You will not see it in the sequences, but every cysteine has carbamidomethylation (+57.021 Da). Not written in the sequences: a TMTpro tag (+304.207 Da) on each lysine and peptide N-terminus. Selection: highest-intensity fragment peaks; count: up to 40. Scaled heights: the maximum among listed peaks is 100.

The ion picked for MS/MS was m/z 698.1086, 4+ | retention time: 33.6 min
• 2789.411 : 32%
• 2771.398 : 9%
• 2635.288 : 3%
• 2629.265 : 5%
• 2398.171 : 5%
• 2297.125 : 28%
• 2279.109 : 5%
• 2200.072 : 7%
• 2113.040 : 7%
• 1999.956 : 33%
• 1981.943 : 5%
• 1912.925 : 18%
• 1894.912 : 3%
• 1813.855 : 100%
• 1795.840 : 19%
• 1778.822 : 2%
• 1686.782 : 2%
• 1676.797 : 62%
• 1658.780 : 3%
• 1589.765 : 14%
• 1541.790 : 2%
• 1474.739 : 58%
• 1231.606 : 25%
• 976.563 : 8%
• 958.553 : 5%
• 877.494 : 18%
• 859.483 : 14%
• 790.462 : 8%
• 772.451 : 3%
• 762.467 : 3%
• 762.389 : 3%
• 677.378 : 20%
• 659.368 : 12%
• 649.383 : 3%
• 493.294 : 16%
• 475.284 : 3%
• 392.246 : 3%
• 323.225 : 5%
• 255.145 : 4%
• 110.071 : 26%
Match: STPSLSVHSDSRPPSSTYQQAPR [secure, 99%]
Monoisotopic mass: 2788.4065 Da
Intensity explained: 96%
Protein's organism: Rattus norvegicus
Order taken from the database: S11-R12, P13-T17, Y18-R23
Peak labels:
Imm-H 110.071
y2-NH3 255.145
b1 392.246
b2-H2O 475.284
b2 493.294
a4 649.383
b4-H2O 659.368
b4 677.378
y6 762.389
a5 762.467
b5-H2O 772.451
b5 790.462
b6-H2O 859.483
b6 877.494
b7-H2O 958.553
b7 976.563
y11 1231.606
y13 1474.739
b12-NH3 1541.790
y14 1589.765
y15-H2O 1658.780
y15 1676.797
y16-H2O 1795.840
y16 1813.855
y17-H2O 1894.912
y17 1912.925
y18-H2O 1981.943
y18 1999.956
y19 2113.040
y20 2200.072
y21-H2O 2279.109
y21 2297.125
y22 2398.171
p 2789.411

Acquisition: The sample under study is from Rattus norvegicus. Conditions of this sample: material: hippocampus; time: young adult (8 weeks old at start); tmt mix: ethanol gavage and water gavage rats; fraction: 23. Protein digestion was performed with trypsin. Measured on Q Exactive HF.